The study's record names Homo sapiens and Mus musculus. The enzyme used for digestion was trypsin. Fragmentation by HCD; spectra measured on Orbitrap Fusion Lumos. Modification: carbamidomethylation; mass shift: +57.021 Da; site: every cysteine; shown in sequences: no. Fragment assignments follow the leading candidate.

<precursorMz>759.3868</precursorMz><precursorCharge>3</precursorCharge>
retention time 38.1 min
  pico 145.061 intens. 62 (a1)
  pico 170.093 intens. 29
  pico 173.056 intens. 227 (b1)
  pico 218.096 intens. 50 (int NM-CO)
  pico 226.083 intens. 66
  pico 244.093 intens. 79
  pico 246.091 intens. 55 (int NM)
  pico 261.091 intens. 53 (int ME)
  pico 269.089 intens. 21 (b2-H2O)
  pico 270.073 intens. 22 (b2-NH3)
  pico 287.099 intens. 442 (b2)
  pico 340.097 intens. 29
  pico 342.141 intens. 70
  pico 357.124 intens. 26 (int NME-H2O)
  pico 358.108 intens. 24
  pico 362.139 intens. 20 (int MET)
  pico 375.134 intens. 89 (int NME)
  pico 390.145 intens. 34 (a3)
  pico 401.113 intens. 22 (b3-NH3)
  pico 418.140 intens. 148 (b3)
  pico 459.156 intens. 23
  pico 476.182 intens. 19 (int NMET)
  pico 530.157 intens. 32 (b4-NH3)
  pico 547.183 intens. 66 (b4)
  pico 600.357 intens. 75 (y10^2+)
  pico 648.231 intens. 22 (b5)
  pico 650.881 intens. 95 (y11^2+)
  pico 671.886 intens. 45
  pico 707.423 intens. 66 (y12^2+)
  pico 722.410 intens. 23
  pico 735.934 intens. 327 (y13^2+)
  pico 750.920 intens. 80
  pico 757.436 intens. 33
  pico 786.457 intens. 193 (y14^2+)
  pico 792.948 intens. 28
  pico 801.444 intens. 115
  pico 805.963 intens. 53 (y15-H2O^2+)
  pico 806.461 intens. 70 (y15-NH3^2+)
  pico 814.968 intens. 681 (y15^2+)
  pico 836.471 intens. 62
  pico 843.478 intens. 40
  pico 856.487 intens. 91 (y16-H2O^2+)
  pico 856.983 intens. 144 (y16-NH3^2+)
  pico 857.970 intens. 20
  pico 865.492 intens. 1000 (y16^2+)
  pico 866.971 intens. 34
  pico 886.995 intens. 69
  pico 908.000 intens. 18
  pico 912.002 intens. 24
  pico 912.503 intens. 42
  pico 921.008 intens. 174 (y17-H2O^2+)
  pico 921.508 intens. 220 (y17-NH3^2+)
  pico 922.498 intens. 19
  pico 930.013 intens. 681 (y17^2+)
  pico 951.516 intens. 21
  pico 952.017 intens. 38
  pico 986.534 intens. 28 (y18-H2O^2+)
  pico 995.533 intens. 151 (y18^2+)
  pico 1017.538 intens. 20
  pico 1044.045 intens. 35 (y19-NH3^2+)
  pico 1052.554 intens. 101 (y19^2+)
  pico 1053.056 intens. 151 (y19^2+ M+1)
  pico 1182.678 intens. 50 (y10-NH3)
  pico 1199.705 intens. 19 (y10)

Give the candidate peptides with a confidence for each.
(+43.01)-ENMETGTGLTPVMTQALRRK, probability 90%

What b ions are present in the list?
b1, b2, b3, b4 and b5.